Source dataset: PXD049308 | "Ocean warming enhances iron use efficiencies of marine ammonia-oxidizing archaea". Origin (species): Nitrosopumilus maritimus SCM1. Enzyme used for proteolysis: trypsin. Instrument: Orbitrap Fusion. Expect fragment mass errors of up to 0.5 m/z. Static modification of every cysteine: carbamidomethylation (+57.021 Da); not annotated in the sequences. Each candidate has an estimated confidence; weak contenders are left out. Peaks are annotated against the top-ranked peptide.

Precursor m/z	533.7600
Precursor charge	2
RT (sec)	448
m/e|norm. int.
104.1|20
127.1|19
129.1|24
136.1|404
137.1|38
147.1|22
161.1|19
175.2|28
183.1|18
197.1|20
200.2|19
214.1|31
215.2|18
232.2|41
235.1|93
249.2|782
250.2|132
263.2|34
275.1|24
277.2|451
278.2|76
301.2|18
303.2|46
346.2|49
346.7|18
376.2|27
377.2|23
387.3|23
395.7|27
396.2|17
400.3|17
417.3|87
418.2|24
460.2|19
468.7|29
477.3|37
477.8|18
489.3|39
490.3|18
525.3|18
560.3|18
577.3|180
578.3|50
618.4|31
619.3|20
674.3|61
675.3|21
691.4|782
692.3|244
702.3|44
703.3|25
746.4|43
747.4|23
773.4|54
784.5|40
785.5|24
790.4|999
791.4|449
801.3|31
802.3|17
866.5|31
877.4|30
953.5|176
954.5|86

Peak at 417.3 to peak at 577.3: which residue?
The two peaks differ by 160.0; this matches cysteine (C) with carbamidomethylation, residue mass 160.0.

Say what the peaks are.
[(175.2, "y1 +R"), (232.2, "y2 +G"), (303.2, "y3 +A"), (417.3, "y4 +N"), (577.3, "y5 +C"), (691.4, "y6 +N"), (346.2, "y6++"), (790.4, "y7 +V"), (953.5, "y8 +Y"), (477.3, "y8++"), (277.2, "b2 +LY"), (376.2, "b3 +V"), (214.1, "y2-H2O"), (674.3, "y6-NH3"), (773.4, "y7-NH3"), (746.4, "b6-H2O"), (249.2, "a2"), (136.1, "imm. Y"), (418.2, "y4 13C"), (578.3, "y5 13C"), (675.3, "y6-NH3 13C"), (692.3, "y6 13C"), (791.4, "y7 13C"), (954.5, "y8 13C")]

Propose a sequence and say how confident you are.
LYVNCNAGR (99%)